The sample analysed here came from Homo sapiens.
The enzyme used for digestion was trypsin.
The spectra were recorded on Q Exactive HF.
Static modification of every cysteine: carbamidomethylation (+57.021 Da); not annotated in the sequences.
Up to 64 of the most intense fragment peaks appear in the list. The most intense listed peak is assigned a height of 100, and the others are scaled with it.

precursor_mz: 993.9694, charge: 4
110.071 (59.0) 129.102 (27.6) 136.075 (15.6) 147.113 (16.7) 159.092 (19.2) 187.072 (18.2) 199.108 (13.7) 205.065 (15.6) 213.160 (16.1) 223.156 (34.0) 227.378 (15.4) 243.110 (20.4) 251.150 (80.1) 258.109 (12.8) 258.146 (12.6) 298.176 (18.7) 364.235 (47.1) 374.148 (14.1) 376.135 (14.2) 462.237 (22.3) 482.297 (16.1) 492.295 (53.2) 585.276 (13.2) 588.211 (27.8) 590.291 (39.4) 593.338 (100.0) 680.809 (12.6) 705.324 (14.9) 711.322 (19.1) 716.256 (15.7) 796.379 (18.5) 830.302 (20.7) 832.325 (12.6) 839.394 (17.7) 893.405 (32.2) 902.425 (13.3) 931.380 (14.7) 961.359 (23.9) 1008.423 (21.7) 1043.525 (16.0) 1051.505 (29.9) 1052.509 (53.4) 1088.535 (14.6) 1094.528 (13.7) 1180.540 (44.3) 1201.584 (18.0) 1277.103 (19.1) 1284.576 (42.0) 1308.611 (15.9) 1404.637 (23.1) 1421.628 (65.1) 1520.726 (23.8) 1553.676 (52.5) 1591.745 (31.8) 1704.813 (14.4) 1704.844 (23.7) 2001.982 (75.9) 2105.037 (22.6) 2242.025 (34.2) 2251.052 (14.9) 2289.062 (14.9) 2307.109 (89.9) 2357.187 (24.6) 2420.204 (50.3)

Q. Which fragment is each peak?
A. y1 at 147.11; y3 at 462.24; y4 at 590.29; y5 at 705.32; y7 at 893.41; y8 at 1008.42; y10 at 1284.58; y11 at 1421.63; y11++ at 711.32; y12 at 1520.73; y13 at 1591.75; y13++ at 796.38; y14 at 1704.81; y17 at 2001.98; y20 at 2307.11; y21 at 2420.20; b2 at 251.15; b3 at 364.24; b4 at 492.30; b5 at 593.34; b10 at 1051.51; b11 at 1180.54; b12 at 1308.61; b14 at 1553.68; y1-H2O at 129.10; y2-H2O at 258.15; y18-NH3++ at 1043.53; y20-H2O at 2289.06; y21-H2O++ at 1201.58; b13-H2O at 1404.64; b21-H2O at 2251.05; a2 at 223.16; internal-GE at 187.07; internal-TP at 199.11; internal-GM(ox) at 205.07; internal-VI at 213.16; internal-QN at 243.11; internal-EQ at 258.11; internal-PTV at 298.18; internal-QNM at 374.15; internal-PTVIA at 482.30; internal-PSGCGE at 588.21; imm H at 110.07; imm Y at 136.08; imm W at 159.09

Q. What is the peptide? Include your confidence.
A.
1. HLIQTPSGCGEQNMIGM(ox)TPTVIAVHYLDSTDQWEK, 90%
2. HLIQTPSGCGEQNM(ox)IGMTPTVIAVHYLDSTDQWEK, 5%

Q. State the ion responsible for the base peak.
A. The ion at m/z 593.338 is b5, corresponding to the first 5 residues (HLIQT), charge 1+.

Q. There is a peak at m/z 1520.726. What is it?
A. m/z 1520.726: y12, the last 12 residues (VHYLDSTDQWEK), charge 1+.

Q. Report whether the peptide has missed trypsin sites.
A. None present.

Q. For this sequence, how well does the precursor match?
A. A theoretical m/z of 993.9696 puts the error at -0.2 ppm.